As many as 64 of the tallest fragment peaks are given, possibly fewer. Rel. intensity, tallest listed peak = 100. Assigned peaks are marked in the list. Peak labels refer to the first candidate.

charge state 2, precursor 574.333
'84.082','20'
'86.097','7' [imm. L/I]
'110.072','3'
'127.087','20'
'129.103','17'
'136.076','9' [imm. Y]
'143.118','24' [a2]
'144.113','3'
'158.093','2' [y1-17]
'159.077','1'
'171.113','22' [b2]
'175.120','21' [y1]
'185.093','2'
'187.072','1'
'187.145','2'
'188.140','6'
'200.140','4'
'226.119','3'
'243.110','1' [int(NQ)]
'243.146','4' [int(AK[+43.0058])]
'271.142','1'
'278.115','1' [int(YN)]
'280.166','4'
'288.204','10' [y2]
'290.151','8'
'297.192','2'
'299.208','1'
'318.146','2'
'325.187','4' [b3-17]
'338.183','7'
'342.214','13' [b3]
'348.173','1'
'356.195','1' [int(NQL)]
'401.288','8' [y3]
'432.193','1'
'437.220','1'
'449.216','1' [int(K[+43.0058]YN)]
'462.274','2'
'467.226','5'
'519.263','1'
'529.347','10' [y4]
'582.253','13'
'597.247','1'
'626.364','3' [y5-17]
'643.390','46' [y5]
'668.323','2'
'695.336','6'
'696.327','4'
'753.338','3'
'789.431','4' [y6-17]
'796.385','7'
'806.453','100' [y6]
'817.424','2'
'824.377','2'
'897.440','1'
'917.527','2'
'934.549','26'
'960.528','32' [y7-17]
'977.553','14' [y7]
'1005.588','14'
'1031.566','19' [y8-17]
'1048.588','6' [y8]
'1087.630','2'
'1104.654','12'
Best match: VAK[+43.0058]YNQLIR, very likely
Intensity explained: 62%
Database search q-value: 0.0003
Measured neutral mass: 1146.651 Da
Order taken from the database: none

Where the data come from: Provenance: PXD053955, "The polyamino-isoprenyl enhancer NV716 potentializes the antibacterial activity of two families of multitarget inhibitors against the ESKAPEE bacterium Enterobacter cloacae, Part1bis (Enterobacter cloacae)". Sample from Enterobacter cloacae. The sample: strain: ATCC 23355; material: cell lysate; extract: streptavidin enrichment of click-labelled proteins. Enzyme: trypsin. Spectrometer: Q Exactive Plus. The software merged each recognised isotope cluster into one peak at charge 1.